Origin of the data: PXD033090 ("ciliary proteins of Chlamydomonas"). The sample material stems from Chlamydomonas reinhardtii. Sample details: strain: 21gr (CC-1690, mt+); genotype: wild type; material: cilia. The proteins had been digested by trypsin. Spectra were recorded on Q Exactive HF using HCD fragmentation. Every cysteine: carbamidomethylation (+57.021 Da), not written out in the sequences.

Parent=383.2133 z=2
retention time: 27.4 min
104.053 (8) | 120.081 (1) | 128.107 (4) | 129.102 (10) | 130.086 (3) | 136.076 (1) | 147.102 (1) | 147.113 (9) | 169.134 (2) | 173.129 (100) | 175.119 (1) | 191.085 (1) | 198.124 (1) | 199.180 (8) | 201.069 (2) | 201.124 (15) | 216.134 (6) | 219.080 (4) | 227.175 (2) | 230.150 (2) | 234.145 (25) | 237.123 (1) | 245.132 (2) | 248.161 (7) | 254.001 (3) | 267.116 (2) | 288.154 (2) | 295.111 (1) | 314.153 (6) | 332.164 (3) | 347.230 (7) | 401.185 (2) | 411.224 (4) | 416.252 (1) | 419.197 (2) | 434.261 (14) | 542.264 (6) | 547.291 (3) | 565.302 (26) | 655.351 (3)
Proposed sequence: SLMSLSK [almost certain]
Mods: none
Intensity explained: 83%
From protein: Uncharacterized protein (CHLRE_17g735350v5, A0A2K3CRC2)
Protein positions: 85-91
Order taken from the database: S1-L2
Interpreted peaks:
ion	m/z
a_2	173.129
y_5	565.302
y_2	234.145
b_2	201.124
y_4	434.261
y_1-H2O	129.102
y_1	147.113
imm(M)	104.053
y_3	347.230
b_3-H2O	314.153
y_2-H2O	216.134
MS internal	219.080
y_1-NH3	130.086
y_5-H2O	547.291
b_3	332.164
SLS internal	288.154
b_4	419.197
MS-H2O internal	201.069
LM internal	245.132
b_4-H2O	401.185
y_4-H2O	416.252
MS-CO internal	191.085